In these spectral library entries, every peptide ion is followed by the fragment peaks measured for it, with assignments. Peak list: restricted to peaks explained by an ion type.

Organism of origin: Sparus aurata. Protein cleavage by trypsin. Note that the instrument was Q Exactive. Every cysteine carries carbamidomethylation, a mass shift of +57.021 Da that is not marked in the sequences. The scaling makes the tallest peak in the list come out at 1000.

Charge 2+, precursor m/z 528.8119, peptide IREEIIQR
<pre>
84.045 : 332 (imm. E-H2O)
86.097 : 1000 (imm. L/I)
101.071 : 287 (imm. Q)
102.055 : 201 (imm. E)
112.087 : 106 (imm. R-NH3)
158.092 : 74 (y1-NH3)
175.118 : 516 (y1)
253.165 : 150 (b2-NH3)
286.151 : 72 (y2-NH3)
520.297 : 88 (precursor-NH3++)
641.359 : 124 (b5)
754.443 : 75 (b6)
787.426 : 151 (y6)
</pre>
Estimated probability: 0.98